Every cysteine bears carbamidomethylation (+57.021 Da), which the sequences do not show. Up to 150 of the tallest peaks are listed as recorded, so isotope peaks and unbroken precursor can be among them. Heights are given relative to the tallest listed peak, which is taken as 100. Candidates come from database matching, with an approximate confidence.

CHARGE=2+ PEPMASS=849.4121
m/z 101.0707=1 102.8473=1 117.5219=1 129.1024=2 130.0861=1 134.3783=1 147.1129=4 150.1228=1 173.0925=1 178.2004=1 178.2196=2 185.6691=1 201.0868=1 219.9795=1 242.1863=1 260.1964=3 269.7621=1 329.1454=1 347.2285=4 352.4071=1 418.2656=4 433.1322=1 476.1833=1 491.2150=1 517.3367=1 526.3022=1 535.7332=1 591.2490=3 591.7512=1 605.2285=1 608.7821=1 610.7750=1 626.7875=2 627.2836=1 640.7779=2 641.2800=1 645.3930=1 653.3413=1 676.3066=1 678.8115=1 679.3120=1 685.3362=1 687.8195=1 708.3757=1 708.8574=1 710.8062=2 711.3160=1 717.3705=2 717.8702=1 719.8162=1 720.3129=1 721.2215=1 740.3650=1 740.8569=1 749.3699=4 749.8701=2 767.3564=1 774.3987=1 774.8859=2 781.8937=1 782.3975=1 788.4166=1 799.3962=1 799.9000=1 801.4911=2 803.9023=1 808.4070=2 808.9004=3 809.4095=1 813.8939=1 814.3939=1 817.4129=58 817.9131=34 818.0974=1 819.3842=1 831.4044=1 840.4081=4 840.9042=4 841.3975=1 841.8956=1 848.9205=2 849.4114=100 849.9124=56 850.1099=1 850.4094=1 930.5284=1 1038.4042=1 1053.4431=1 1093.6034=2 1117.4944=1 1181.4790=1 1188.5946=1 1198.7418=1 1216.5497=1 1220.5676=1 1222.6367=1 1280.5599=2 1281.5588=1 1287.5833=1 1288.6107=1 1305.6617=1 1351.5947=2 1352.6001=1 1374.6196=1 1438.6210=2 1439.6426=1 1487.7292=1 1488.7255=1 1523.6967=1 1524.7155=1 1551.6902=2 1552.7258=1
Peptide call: AEQM[Oxidation]EYERQVASLK
Estimated probability: 0.99
Other candidates: none
Modified residues: oxidation on M4
Chemical formula: C71H116N20O26S
Theoretical neutral mass: 1696.8090 Da
Precursor mass error: +0.4 ppm
Cleavages seen: 13 of 13
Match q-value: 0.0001
Order not fixed by the main ion series: none
Peak identities: 101.07 [immonium Q], 129.10 [y1-18], 130.09 [y1-17], 147.11 [y1], 173.09 [a2], 201.09 [b2], 242.19 [y2-18], 260.20 [y2], 329.15 [b3], 347.23 [y3], 418.27 [y4], 476.18 [b4], 517.34 [y5], 591.25 [b9(2+)], 591.75 [b9(2+) iso1], 605.23 [b5], 640.78 [b10(2+)], 641.28 [b10(2+) iso1], 645.39 [y6], 653.34 [y11-64(2+)], 676.31 [b11(2+)], 685.34 [y11(2+)], 710.81 [b12-18(2+)], 711.32 [b12-18(2+) iso1], 717.37 [y12-64(2+)], 717.87 [y12-64(2+) iso1], 719.82 [b12(2+)], 720.31 [b12(2+) iso1], 740.37 [y12-18(2+)], 740.86 [y12-17(2+)], 749.37 [y12(2+)], 749.87 [y12(2+) iso1], 767.36 [b13-18(2+)], 781.89 [y13-64(2+)], 782.40 [y13-64(2+) iso1], 801.49 [y7], 813.89 [y13(2+)], 814.39 [y13(2+) iso1], 817.41 [p-64(2+)], 817.91 [p-64(2+) iso1], 840.41 [p-18(2+)], 840.90 [p-18(2+) iso1], 841.40 [p-18(2+) iso2], 841.90 [p-18(2+) iso3], 849.41 [p(2+)], 849.91 [p(2+) iso1], 850.41 [p(2+) iso2], 930.53 [y8], 1053.44 [b8], 1093.60 [y9], 1117.49 [b9-64], 1181.48 [b9], 1216.55 [b10-64], 1222.64 [y10], 1280.56 [b10], 1281.56 [b10 iso1], 1287.58 [b11-64], 1305.66 [y11-64], 1351.59 [b11], 1352.60 [b11 iso1], 1374.62 [b12-64], 1438.62 [b12], 1439.64 [b12 iso1], 1487.73 [b13-64], 1488.73 [b13-64 iso1], 1523.70 [a13], 1524.72 [a13 iso1], 1551.69 [b13]

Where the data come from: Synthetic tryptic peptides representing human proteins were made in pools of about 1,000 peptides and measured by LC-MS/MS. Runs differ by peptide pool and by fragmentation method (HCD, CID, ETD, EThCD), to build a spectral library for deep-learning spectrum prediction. Mass spectrometer: Orbitrap Fusion ETD. Fragmentation method: HCD. Source: synthetic peptides.